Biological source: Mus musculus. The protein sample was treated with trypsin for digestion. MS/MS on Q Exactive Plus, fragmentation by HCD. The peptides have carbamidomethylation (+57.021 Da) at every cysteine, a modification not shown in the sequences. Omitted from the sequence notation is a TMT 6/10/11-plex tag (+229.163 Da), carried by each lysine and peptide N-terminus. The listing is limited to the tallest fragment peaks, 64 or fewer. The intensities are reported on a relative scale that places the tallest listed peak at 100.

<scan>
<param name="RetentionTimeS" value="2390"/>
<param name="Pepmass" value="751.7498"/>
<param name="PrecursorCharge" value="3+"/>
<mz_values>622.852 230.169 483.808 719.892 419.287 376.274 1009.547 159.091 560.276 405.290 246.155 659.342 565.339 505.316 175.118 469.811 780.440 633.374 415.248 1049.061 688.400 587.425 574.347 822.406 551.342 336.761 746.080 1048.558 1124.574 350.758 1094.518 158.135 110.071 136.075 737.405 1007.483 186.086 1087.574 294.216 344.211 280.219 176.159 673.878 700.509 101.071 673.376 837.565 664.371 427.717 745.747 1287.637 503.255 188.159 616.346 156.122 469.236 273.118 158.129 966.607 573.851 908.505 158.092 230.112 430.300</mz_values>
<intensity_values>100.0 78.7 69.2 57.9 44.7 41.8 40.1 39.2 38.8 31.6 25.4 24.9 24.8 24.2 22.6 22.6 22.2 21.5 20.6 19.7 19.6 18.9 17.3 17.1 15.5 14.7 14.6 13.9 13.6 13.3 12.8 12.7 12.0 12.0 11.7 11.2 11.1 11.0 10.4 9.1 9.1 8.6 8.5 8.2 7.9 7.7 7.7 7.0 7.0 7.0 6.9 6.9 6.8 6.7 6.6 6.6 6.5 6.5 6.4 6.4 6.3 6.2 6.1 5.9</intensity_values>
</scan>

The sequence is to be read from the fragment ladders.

The 3+ precursor at m/z 751.7498 corresponds to a neutral mass of 2252.228 Da.

The y ladder begins at 19.018 (water plus a proton) and is read from the C-terminus:
y1 376.274: +357.256 = K(+229.16)
y2 505.316: +129.042 = E
y3 633.374: +128.058 = Q
y4 780.440: +147.066 = F
y5 908.505: +128.065 = Q
y6 1009.547: +101.042 = T
y7 1124.574: +115.027 = maybe D
y8 1287.637: +163.063 = Y
End of the y ladder to MH+: 965.60 = a gap of unknown composition

b ladder, starting at 1.007 for a proton, read from the N-terminus:
b1 587.425: +586.418 = K(+229.16) with the terminal +229.16
b2 700.509: +113.084 = L/I
b3 837.565: +137.056 = H
b4 966.607: +129.042 = E

From these steps alone: KLHEY{115.027}TQFQEK. Read L as L or I.

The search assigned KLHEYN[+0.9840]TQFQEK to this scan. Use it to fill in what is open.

- N[+0.9840]: calculated 115.027, observed 115.027
The peptide's calculated mass is 2252.241 Da.

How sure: confident
Identified fragments: 101.071 (imm. Q), 110.071 (imm. H), 136.075 (imm. Y), 230.112 (internal-TQ), 230.169 (whole tag), 294.216 (b1 2+), 350.758 (b2 2+), 376.274 (y1), 419.287 (b3 2+), 483.808 (b4 2+), 505.316 (y2), 565.339 (b5 2+), 587.425 (b1), 616.346 (y3-NH3), 622.852 (b6 2+), 633.374 (y3), 664.371 (b7-H2O 2+), 673.376 (b7 2+), 673.878 (b7 2+ iso1), 700.509 (b2), 737.405 (b8 2+), 745.747 (prec-H2O 3+), 746.080 (prec-NH3 3+), 780.440 (y4), 837.565 (b3), 908.505 (y5), 966.607 (b4), 1009.547 (y6), 1124.574 (y7), 1287.637 (y8)